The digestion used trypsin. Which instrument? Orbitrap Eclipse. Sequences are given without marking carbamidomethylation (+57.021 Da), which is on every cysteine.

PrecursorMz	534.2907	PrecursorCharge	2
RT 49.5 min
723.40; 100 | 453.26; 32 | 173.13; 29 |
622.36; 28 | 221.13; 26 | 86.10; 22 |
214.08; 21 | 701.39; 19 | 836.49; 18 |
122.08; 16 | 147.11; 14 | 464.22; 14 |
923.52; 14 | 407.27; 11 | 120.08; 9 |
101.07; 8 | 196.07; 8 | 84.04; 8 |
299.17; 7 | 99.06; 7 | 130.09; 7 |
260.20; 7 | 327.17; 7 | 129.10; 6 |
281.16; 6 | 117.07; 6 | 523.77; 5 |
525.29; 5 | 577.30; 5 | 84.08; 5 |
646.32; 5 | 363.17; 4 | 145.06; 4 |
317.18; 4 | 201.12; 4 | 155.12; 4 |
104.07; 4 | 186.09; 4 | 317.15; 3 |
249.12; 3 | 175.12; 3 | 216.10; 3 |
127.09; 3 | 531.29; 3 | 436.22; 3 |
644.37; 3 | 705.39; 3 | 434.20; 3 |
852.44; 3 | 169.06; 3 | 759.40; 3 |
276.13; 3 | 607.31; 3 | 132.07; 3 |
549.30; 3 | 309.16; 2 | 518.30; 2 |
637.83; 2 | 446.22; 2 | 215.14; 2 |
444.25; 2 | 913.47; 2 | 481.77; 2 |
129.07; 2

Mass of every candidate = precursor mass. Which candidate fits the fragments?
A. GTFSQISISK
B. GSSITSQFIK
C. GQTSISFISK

GSSITSQFIK, option B. Matched b and y ions by option: 1 for A, 8 for B and 2 for C.

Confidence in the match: 0.99
Marked peaks: {"imm(Q-NH3)": 84.04, "imm(K-NH3)": 84.08, "imm(L/I)": 86.10, "imm(Q)": 101.07, "a2": 117.07, "imm(F)": 120.08, "y1-H2O": 129.10, "y1-NH3": 130.09, "b2": 145.06, "y1": 147.11, "int. SI-CO": 173.13, "int. SI": 201.12, "b3-H2O": 214.08, "int. IT": 215.14, "int. SQ": 216.10, "y2": 260.20, "int. QF": 276.13, "int. TSQ": 317.15, "b4-H2O": 327.17, "int. SQF": 363.17, "y3": 407.27, "y8-H2O 2+": 453.26, "int. TSQF": 464.22, "y4-NH3": 518.30, "p-H2O 2+": 525.29, "y5": 622.36, "y6-H2O": 705.39, "y6": 723.40, "y7": 836.49, "y8": 923.52}